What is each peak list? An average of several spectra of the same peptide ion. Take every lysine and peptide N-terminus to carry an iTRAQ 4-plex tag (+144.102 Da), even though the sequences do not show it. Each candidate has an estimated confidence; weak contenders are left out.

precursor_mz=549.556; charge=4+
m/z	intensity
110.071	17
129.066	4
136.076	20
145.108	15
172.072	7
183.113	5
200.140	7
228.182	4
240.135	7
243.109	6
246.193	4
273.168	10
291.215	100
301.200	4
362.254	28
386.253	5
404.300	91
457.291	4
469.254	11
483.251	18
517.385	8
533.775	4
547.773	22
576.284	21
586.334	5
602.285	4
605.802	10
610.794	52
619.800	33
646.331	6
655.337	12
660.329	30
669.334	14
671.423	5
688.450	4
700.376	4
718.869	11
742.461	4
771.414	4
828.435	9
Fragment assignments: y1 +K (291.215), y2 +L (404.300), y3 +I (517.385), y5 +GN (688.450), b1 +Q (273.168), b2 +I (386.253), b3 +A (457.291), b4 +E (586.334), b5 +N (700.376), b6 +A (771.414), b7 +G (828.435), b8 2+ +H (483.251), b9 2+ +E (547.773), b10 2+ +G (576.284), b11 2+ +S (619.800), b12 2+ +V (669.334), b13 2+ +V (718.869), y5-NH3 (671.423), y6-NH3 (742.461), b11-H2O 2+ (610.794), b12-H2O 2+ (660.329), AG internal (129.066), GN internal (172.072), NAG internal (243.109), imm(H) (110.071), whole tag (145.108)
Potential peptides:
- QIAENAGHEGSVVAGNILK, 99%
Molecular formula: C89[13C]6H159N27[15N]2O30 | Calculated monoisotopic mass: 2194.1950 Da

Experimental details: Sample origin: Plasmodium falciparum. The experiment used HCD for fragmentation.